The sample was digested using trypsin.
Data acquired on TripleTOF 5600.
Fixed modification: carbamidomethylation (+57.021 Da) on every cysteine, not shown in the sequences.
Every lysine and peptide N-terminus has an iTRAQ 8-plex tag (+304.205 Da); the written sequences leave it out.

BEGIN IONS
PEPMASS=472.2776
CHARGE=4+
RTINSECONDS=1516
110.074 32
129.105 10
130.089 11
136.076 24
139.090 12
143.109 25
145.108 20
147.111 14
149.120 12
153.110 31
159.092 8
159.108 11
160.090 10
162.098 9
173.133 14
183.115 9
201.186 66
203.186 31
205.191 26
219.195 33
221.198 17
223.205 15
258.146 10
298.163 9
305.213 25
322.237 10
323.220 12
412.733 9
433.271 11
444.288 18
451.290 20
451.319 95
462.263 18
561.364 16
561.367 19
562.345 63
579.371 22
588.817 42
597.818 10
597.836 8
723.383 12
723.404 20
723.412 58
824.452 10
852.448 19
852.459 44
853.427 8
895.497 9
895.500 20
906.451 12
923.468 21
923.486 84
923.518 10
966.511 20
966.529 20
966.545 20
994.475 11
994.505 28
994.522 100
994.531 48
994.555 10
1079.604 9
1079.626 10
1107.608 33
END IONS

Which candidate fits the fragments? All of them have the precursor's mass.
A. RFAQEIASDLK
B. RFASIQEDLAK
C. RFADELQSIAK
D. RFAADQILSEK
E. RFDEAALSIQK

Candidate E, RFDEAALSIQK.

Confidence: 0.99
Fragment ions:
  994.522 b6
  451.319 y1
  923.486 b5
  562.345 y2-17
  723.412 b3
  588.817 b8-18^2+
  1107.608 b7
  305.213 whole tag
  579.371 y2
  966.529 a6
  852.448 b4
  561.364 y2-18
  906.451 b5-17
  824.452 a4
  597.818 b8^2+
  895.497 a5